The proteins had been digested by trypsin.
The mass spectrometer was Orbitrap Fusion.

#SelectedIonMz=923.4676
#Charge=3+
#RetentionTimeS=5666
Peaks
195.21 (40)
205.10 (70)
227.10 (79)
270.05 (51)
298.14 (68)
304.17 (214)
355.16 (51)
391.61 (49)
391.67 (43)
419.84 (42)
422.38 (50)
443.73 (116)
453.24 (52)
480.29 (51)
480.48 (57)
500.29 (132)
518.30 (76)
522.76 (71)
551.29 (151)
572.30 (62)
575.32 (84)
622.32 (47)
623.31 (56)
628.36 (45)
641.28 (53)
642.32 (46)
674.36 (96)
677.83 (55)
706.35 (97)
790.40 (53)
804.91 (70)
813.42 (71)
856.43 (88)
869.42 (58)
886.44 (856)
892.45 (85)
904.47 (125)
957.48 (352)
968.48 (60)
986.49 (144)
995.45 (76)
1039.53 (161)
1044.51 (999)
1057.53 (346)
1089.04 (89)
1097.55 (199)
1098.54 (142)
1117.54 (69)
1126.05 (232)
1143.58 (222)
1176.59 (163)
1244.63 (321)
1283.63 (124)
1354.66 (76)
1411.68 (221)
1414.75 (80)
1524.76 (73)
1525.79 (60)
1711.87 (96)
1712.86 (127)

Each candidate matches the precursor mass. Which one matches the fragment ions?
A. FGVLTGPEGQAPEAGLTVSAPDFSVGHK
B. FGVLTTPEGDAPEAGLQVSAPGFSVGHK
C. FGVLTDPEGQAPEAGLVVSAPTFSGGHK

Candidate A. b and y ions that find a matching peak: 25 for A, 7 for B and 6 for C.

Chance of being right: 0.99
Fragment ions: 205.10: b2; 227.10: internal PE; 298.14: internal APE; 304.17: b3; 355.16: internal PEAG; 443.73: y8²⁺; 500.29: b5-H2O; 518.30: b5; 522.76: y10²⁺; 572.30: y11²⁺; 575.32: b6; 674.36: y6; 856.43: y17²⁺; 869.42: y8-NH3; 886.44: y8; 957.48: y9; 968.48: b10-H2O; 986.49: b10; 1039.53: b11-H2O; 1044.51: y10; 1057.53: b11; 1089.04: y22-NH3²⁺; 1097.55: y22²⁺; 1117.54: y23-NH3²⁺; 1126.05: y23²⁺; 1143.58: y11; 1176.59: y24²⁺; 1244.63: y12; 1283.63: b13; 1354.66: b14; 1411.68: b15; 1414.75: y14; 1524.76: b16; 1711.87: y17; 1712.86: y17 13C